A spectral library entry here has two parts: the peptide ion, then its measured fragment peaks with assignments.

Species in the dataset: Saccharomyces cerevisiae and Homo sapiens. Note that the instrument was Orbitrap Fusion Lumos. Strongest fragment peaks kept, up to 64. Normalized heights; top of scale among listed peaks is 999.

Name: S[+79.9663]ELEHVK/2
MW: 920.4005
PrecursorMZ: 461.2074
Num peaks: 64
112.04 86
129.07 62
129.10 485 y1-H2O
130.05 49
130.09 330 y1-NH3
136.08 160
147.11 582 y1
153.07 55
169.13 47
171.08 193
175.12 54
178.27 134
181.06 86
199.07 151 b2-H3PO4
208.07 61
214.12 57
246.18 252 y2
250.08 404
268.09 84
278.68 59
301.13 65
311.17 179
313.19 49 y5²⁺
319.14 57
343.20 107
347.14 68
347.70 225
348.06 185
359.21 58
359.70 48
360.23 345
366.07 109
367.70 72
368.21 105
373.70 69
382.21 854
382.25 74
388.21 314
394.21 478
403.22 999
410.24 106
412.22 82 prec-H3PO4²⁺
418.21 124
428.19 53
431.20 339
436.22 51
446.21 94
449.22 55
452.20 52 prec-H2O²⁺
459.29 159
499.26 98
518.24 92
532.25 69
534.20 50
542.24 129
556.35 670
560.25 308
562.19 57
596.32 94
617.31 77
625.37 182 y5
659.32 90
677.36 73
688.38 75
Assignment confidence: confident

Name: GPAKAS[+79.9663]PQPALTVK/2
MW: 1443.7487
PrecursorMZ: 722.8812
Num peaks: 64
127.09 124 a2
129.10 836 y1-H2O
130.09 135 y1-NH3
147.11 312 y1
155.08 169 b2
175.12 106
178.28 295
183.11 89
200.14 151
211.11 88
226.12 218 b3
226.16 89
228.13 258
240.14 132
244.17 369
246.18 139 y2
272.17 123
312.05 83
347.23 230 y3
354.21 190 b4
365.22 101
372.23 80
407.24 116 b5-H2O
425.25 184 b5
460.31 93 y4
494.27 376 b6-H3PO4
512.29 86
513.28 142
535.29 82
554.32 134
558.33 88
561.34 121 y11-H3PO4²⁺
567.33 270
567.83 84
576.34 920
585.34 437
588.31 200
603.31 94
610.33 142 y11²⁺
616.32 352
625.33 999
628.40 353 y6
634.33 231
663.38 120
665.31 154
673.36 656
673.90 652 prec-H3PO4²⁺
674.31 273
682.90 101
713.88 122 prec-H2O²⁺
719.38 232 b8-H3PO4
728.36 267
777.35 103
817.36 153 b8
853.52 557 y8
922.54 166 y9-H3PO4
956.48 79
993.58 431 y10-H3PO4
1000.56 107 b11-H3PO4
1020.51 95 y9
1091.55 146 y10
1102.56 133
1103.41 122
1181.57 90 b12-H2O
Assignment confidence: confident

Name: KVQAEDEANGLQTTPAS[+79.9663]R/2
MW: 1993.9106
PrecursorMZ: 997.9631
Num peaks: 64
175.12 57 y1
178.26 35
183.15 34
195.11 37
200.10 59 internal QA
212.14 65
228.14 39 internal VQ
244.17 36
312.05 34
329.15 49 internal QAE
338.22 79 b3-H2O
356.23 51 b3
395.20 45
412.23 428 y4-H3PO4
427.15 31
427.27 56 b4
430.24 27
444.17 28 internal QAED
510.21 109 y4
513.28 117 y5-H3PO4
556.31 81 b5
611.26 31 y5
614.33 109 y6-H3PO4
671.34 99 b6
725.36 39
742.39 138 y7-H3PO4
798.29 31
800.38 58 b7
817.88 38
826.39 42
855.47 60 y8-H3PO4
871.42 73 b8
886.44 28
900.44 29
912.49 189 y9-H3PO4
931.47 33
939.97 75
940.47 266
948.98 999 prec-H3PO4²⁺
957.98 29
958.49 47
985.46 40 b9
1009.51 28
1010.48 29 y9
1026.54 208 y10-H3PO4
1097.57 236 y11-H3PO4
1155.57 50 b11
1208.61 38
1226.62 209 y12-H3PO4
1283.63 38 b12
1324.62 34
1341.65 274 y13-H3PO4
1450.69 30
1452.68 70
1453.66 38
1467.72 53 b14-H2O
1468.70 30 b14-NH3
1470.69 194 y14-H3PO4
1485.73 69 b14
1541.72 329 y15-H3PO4
1651.78 31
1652.76 95
1669.79 96 y16-H3PO4
1768.85 68 y17-H3PO4
Assignment confidence: confident